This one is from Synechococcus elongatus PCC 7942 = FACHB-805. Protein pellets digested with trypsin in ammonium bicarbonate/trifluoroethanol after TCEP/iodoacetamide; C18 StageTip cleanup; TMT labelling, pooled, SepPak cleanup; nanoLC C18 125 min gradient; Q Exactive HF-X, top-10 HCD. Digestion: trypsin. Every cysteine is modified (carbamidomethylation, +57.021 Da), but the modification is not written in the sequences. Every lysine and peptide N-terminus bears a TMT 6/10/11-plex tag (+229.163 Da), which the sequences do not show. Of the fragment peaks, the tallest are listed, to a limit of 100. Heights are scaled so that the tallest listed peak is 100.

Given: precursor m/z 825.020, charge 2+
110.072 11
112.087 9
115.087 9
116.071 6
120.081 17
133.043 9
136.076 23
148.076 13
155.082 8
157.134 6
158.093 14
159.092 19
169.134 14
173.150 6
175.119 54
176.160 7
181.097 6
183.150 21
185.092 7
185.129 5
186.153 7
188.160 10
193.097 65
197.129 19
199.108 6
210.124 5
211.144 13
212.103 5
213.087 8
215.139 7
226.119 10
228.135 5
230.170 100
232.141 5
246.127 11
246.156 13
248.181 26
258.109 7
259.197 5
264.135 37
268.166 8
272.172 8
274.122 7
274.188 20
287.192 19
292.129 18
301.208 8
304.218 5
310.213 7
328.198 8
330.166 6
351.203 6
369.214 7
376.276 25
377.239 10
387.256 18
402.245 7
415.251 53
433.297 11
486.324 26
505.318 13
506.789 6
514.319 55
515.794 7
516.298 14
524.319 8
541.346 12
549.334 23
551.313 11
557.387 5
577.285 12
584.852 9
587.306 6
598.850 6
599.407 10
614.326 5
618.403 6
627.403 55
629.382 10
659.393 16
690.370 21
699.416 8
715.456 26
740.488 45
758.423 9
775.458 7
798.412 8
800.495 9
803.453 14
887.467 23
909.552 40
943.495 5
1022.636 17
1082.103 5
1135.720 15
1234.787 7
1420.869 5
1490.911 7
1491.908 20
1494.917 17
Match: GQVILPIGTPVLGR (prob. 0.99)
Theoretical neutral mass: 1648.0239 Da; Matched intensity: 40%; Backbone bonds with an ion: 9 of 13; Precursor neutral mass: 1648.025 Da
Fragment annotation: 175.119 is y1+ +R, 232.141 is y2+ +G, 541.346 is y5+ +PVL, 699.416 is y7+ +GT, 909.552 is y9+ +PI, 1022.636 is y10+ +L, 1135.720 is y11+ +I, 1234.787 is y12+ +V, 287.192 is b1+ +G, 415.251 is b2+ +Q, 514.319 is b3+ +V, 627.403 is b4+ +I, 740.488 is b5+ +L, 158.093 is y1-NH3+, 328.198 is y3-NH3+, 524.319 is y5-NH3+, 259.197 is a1+, 387.256 is a2+, 486.324 is a3+, 599.407 is a4+, 268.166 is internal PIG, 310.213 is internal PVL, 369.214 is internal PIGT, 112.087 is imm(R-NH3), 230.170 is intact tag